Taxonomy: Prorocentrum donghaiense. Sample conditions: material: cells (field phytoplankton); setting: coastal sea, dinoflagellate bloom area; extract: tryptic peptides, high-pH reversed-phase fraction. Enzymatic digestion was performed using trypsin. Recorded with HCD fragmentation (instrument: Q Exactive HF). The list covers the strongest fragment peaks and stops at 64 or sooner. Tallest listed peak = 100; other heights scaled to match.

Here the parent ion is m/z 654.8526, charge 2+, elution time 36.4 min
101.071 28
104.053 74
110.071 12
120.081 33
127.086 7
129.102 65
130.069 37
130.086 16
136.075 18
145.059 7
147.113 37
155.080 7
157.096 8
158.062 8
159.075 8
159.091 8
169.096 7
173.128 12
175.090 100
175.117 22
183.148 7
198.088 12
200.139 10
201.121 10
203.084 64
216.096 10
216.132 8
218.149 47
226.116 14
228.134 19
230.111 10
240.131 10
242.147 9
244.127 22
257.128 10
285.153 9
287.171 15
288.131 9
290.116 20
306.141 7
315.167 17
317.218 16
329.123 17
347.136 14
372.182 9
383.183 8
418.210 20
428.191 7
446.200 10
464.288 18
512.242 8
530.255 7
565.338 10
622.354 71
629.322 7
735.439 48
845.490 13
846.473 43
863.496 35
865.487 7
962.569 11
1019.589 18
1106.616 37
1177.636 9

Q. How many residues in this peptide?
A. 13 residues in total.

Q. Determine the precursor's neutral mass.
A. 1307.691 Da [(m/z − 1.00728) × 2].

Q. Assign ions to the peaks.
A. y1 +K = 147.11 | y2 +A = 218.15 | y3 +V = 317.22 | y4 +F = 464.29 | y5 +T = 565.34 | y6 +G = 622.35 | y7 +L = 735.44 | y8 +Q = 863.50 | y9 +V = 962.57 | y10 +G = 1019.59 | y11 +S = 1106.62 | b2 +MA = 203.08 | b3 +S = 290.12 | b4 +G = 347.14 | y1-H2O = 129.10 | y1-NH3 = 130.09 | y2-H2O = 200.14 | y2-NH3 = 201.12 | y8-H2O = 845.49 | y8-NH3 = 846.47 | b4-H2O = 329.12 | b5-H2O = 428.19 | a2 = 175.09 | int SG = 145.06 | int GV = 157.10 | int AS = 159.08 | int ASG-H2O = 198.09 | int ASG = 216.10 | int SGV-H2O = 226.12 | int VQ = 228.13 | int QL = 242.15 | int SGV = 244.13 | int GVQ = 285.15 | int ASGV = 315.17 | imm Q = 101.07 | imm M = 104.05 | imm F = 120.08

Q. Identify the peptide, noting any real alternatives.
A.
* MASGVQLGTFVAK (99%)

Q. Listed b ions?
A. b2, b3 and b4.

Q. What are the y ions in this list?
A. y1, y2, y3, y4, y5, y6, y7, y8, y9, y10 and y11.

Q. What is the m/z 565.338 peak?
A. m/z 565.338 is labelled y5, which refers to the last 5 residues (TFVAK), charge 1+.

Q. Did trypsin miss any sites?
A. No site was missed.